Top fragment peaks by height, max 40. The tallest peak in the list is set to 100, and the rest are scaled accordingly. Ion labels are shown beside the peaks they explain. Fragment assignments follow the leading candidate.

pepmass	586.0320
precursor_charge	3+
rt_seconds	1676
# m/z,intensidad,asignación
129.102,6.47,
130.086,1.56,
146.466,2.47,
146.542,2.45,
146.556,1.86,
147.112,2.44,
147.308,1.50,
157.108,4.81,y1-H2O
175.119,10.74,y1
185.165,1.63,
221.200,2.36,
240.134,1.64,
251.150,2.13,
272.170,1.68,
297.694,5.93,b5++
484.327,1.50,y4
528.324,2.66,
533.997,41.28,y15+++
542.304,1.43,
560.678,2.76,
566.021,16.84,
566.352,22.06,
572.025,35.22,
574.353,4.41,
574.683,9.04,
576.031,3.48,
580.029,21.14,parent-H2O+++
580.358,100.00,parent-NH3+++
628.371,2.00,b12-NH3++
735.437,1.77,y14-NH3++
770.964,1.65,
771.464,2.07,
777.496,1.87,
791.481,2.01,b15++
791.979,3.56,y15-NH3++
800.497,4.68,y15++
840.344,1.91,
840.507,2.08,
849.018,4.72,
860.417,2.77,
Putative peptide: RIAPRPASGPIRPIVR [fairly high]
Mods: none
Share of listed intensity explained: 58%
Bond coverage: 4 of 15
Protein's organism: Homo sapiens

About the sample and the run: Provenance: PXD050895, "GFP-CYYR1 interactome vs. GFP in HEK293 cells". The analysed material came from Homo sapiens. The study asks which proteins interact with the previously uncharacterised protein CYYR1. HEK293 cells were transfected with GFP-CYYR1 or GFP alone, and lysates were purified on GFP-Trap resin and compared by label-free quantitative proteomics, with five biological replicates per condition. The proteins had been digested by trypsin. Fragmentation was carried out by HCD, with Q Exactive HF-X as the instrument.